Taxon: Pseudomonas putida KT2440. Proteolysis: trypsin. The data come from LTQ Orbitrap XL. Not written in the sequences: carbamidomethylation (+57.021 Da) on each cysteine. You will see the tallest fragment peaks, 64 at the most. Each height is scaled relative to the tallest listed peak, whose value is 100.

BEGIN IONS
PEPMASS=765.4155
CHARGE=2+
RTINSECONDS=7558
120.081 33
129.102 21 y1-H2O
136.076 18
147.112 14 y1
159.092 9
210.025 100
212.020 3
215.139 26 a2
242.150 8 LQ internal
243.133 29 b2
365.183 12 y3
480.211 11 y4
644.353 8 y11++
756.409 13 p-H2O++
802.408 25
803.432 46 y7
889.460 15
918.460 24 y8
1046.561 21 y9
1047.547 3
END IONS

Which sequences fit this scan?
EILQKDPIIDSMK
Estimated confidence: 0.99

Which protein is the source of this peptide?
Chaperone protein HtpG (htpG, Q88FB9), residues 343 to 355.

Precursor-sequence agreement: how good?
From the calculated m/z, 765.4158, an error of -0.4 ppm follows.

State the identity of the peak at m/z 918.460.
The peak at m/z 918.460 is y8: the last 8 residues (DPIIDSMK), charge 1+.